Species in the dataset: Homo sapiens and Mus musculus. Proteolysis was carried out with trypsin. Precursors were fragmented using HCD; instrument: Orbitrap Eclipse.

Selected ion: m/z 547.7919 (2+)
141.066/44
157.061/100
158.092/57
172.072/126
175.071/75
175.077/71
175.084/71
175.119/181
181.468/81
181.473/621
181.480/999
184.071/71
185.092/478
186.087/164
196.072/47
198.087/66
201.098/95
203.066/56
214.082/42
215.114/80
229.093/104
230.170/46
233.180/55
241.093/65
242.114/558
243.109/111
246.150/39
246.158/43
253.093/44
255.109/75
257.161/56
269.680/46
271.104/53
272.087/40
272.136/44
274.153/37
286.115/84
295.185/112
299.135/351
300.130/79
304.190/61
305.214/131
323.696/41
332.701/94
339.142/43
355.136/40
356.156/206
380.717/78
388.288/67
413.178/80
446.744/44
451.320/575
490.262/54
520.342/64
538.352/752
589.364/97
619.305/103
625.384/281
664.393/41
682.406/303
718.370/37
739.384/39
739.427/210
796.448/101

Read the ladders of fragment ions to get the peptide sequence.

Neutral precursor mass: 1093.569 Da, from m/z 547.7919 at charge 2+.

y series, C-terminal end first, starting from the mass of water plus a proton (19.018):
y1 451.320: +432.302 = K(+304.21)
y2 538.352: +87.032 = S
y3 625.384: +87.032 = S
y4 682.406: +57.022 = G
y5 739.427: +57.021 = G
y6 796.448: +57.021 = G
MH+ - last y ion: 298.13 = an unread stretch

Take a proton (1.007) as the start and read the b series from the N-terminus:
b2 185.092: +184.085 = a gap that fits P + S (order open)
b3 242.114: +57.022 = G
b4 299.135: +57.021 = G
b5 356.156: +57.021 = G
b6 413.178: +57.022 = G

Sequence with mass gaps: [gap 184.085]GGGGGSSK(tmtpro).

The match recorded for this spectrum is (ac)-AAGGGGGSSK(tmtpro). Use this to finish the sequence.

Gap 184.085 -> (ac)-AA (184.085)
Total: 1093.569 Da calculated, 1093.569 Da from the precursor.

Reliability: 99%
Assignments: 451.320 [y1], 538.352 [y2], 625.384 [y3], 682.406 [y4], 739.427 [y5], 796.448 [y6], 185.092 [b2], 242.114 [b3], 299.135 [b4], 356.156 [b5], 413.178 [b6], 520.342 [y2-H2O], 664.393 [y4-H2O], 446.744 [y8-H2O(2+)], 157.061 [SS-H2O internal], 172.072 [GGG internal], 175.071 [SS internal], 186.087 [AGG internal], 229.093 [GGGG internal], 243.109 [AGGG internal], 305.214 [intact tag]